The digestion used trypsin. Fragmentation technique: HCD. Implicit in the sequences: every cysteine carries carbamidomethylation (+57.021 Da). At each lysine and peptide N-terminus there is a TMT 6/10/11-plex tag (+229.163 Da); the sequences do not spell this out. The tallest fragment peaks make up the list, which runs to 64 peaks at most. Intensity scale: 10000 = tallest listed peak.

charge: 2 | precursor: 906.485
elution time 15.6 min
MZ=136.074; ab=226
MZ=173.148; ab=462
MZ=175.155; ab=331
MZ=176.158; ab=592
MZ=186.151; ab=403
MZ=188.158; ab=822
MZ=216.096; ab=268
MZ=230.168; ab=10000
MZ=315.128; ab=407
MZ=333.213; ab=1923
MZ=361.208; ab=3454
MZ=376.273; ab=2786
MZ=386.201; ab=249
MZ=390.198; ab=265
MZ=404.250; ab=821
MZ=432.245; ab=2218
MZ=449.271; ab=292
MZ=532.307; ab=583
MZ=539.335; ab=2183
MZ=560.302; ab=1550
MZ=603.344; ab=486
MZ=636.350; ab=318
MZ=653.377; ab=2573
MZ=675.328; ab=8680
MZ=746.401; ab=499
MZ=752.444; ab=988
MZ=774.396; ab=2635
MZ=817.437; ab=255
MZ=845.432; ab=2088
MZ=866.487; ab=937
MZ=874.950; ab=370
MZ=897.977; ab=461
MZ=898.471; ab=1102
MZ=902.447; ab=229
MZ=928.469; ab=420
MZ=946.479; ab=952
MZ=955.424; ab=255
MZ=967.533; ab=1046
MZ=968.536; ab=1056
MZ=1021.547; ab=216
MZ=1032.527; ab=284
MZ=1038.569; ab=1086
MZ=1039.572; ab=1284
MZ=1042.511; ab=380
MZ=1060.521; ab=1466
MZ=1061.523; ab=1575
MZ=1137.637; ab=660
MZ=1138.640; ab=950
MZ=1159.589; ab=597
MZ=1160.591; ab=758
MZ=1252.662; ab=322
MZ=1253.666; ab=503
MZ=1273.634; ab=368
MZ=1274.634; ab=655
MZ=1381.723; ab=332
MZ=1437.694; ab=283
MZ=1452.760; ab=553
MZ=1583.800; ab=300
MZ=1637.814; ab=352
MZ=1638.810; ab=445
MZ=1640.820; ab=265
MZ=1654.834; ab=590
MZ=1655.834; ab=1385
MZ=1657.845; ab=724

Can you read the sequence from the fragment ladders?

From precursor m/z 906.485 and charge 2+, the neutral mass comes to 1810.955 Da.

The y ions, taken from the C-terminus, build up from water plus a proton (19.018):
y1 376.273: +357.255 = K(+229.16)
y2 539.335: +163.062 = Y
y3 653.377: +114.042 = N
y4 752.444: +99.067 = V
y5 866.487: +114.043 = N
y6 967.533: +101.046 = T
y7 1038.569: +71.036 = A
y8 1137.637: +99.068 = V
y9 1252.662: +115.025 = D
Subtract the last y ion from the whole peptide (MH+): 559.30 = residues not identified by this step

b-ion ladder, read starting at the N-terminus, from a single proton (1.007):
b1 361.208: +360.201 = M with the terminal +229.16
b2 432.245: +71.037 = A
b3 560.302: +128.057 = Q
b4 675.328: +115.026 = D
b5 774.396: +99.068 = V
b6 845.432: +71.036 = A
b7 946.479: +101.047 = T
b8 1060.521: +114.042 = N
b9 1159.589: +99.068 = V
b10 1273.634: +114.045 = N
From the final b ion to the whole peptide (MH+ minus water): 520.32 = perhaps K(+229.16) + Y (order unknown)

For the matched peptide, MAQDVATNVNYK, the calculated mass is 1810.965 Da.

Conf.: very strong
Annotated peaks:
136.074  Imm-Y
216.096  internal-TN
230.168  whole tag
315.128  internal-AQD
333.213  a1
361.208  b1
376.273  y1
386.201  internal-VATN
404.250  a2
432.245  b2
532.307  a3
539.335  y2
560.302  b3
636.350  y3-NH3
653.377  y3
675.328  b4
746.401  a5
752.444  y4
774.396  b5
817.437  a6
845.432  b6
866.487  y5
897.977  precursor-NH3++
928.469  b7-H2O
946.479  b7
967.533  y6
968.536  y6 M+1
1021.547  y7-NH3
1032.527  a8
1038.569  y7
1039.572  y7 M+1
1042.511  b8-H2O
1060.521  b8
1061.523  b8 M+1
1137.637  y8
1159.589  b9
1160.591  b9 M+1
1252.662  y9
1273.634  b10